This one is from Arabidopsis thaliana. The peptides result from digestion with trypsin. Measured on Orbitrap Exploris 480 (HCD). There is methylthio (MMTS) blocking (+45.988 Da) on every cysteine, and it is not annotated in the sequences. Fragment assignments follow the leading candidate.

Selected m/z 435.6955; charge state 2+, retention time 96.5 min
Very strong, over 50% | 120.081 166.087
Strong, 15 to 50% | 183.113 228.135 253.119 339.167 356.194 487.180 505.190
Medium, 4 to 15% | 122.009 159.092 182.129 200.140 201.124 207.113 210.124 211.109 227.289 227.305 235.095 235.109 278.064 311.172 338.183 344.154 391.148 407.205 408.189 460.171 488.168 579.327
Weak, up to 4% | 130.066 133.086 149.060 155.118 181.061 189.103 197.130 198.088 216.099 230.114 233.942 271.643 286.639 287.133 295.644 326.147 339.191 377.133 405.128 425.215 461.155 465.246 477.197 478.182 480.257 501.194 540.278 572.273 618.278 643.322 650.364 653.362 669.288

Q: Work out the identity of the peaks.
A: y1 (166.087) | y2 (253.119) | b2 (228.135) | b3 (356.194) | b4 (505.190) | b5 (618.278) | y2-18 (235.109) | b2-18 (210.124) | b2-17 (211.109) | b3-18 (338.183) | b3-17 (339.167) | b4-18 (487.180) | b4-17 (488.168) | a2 (200.140) | a4 (477.197) | internal-IS-18 (183.113) | internal-IS (201.124) | internal-QC (278.064) | internal-VQC (377.133) | internal-QCI (391.148) | internal-QCIS (478.182) | immonium F (120.081)

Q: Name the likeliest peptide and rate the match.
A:
* QVQCISF (confidence 95%)

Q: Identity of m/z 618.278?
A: What appears at m/z 618.278 is b5, namely the first 5 residues (QVQCI), charge 1+.

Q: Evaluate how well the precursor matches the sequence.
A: The deviation from the calculated m/z of 435.6960 is -1.3 ppm.

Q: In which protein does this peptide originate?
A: Ribulose bisphosphate carboxylase small subunit 2B, chloroplastic (RBCS-2B, P10797), residues 164 to 170; the same sequence is also encoded elsewhere (other genes: 5).